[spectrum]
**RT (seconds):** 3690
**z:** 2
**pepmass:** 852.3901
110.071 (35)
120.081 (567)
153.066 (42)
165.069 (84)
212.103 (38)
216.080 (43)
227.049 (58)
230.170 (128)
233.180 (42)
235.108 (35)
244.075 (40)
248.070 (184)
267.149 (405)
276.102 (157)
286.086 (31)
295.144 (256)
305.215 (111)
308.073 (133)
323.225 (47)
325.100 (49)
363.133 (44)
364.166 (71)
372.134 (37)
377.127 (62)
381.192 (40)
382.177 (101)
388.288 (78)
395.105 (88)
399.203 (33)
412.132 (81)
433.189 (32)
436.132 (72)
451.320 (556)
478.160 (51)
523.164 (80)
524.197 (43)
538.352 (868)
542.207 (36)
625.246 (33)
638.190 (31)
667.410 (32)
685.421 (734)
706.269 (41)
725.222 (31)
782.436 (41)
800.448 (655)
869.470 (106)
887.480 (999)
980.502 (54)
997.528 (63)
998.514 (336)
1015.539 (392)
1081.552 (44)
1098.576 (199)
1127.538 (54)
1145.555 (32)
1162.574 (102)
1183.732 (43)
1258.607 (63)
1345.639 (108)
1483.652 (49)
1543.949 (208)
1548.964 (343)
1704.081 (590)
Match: FFSC[Carbamidomethyl]M[Oxidation]QSDFSK[TMTpro], very high
Modifications: carbamidomethylation on C4, oxidation on M5 and a TMTpro tag on K11 | Formula: C69[13C]7H111N15[15N]2O23S2 | Monoisotopic mass: 1702.7656 Da | Matched intensity: 76% | Bond coverage: 9 of 10 | Species: Rattus norvegicus | Stretches of unproven order: none
Interpreted peaks: 887.480 y5+; 538.352 y2+; 685.421 y3+; 800.448 y4+; 120.081 F immonium; 451.320 y1+; 267.149 a2+; 1015.539 y6+; 998.514 y6-NH3+; 295.144 b2+; 1098.576 y7-CH4SO+; 248.070 int(SC[Carbamidomethyl]); 276.102 int(M[Oxidation]Q); 308.073 int(C[Carbamidomethyl]M[Oxidation]); 305.215 tag ion; 1345.639 y9-CH4SO+; 869.470 y5-H2O+; 1162.574 y7+; 382.177 b3+; 395.105 int(SC[Carbamidomethyl]M[Oxidation]); 523.164 int(SC[Carbamidomethyl]M[Oxidation]Q); 436.132 int(C[Carbamidomethyl]M[Oxidation]Q); 364.166 b3-H2O+; 1258.607 y8-CH4SO+; 997.528 y6-H2O+; 478.160 int(M[Oxidation]QSD); 363.133 int(M[Oxidation]QS); 524.197 b4-H2O+; 782.436 y4-H2O+; 542.207 b4+; 235.108 int(FS); 625.246 b5-CH4SO+; 1145.555 y7-NH3+; 667.410 y3-H2O+

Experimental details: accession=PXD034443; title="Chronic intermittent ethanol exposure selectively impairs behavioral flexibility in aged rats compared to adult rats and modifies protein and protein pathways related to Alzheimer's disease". This one is from Rattus norvegicus. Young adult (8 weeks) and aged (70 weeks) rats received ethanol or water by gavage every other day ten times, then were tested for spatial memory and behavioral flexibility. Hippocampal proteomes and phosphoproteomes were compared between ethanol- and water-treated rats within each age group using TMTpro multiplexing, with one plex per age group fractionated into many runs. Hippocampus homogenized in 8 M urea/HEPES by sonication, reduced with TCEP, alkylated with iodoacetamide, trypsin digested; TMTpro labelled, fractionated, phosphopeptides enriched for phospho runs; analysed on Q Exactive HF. Sample details: material: hippocampus; time: young adult (8 weeks old at start); tmt mix: ethanol gavage and water gavage rats; fraction: 3. Enzymatic digestion was performed using trypsin. Tandem mass spectra were obtained on Q Exactive HF.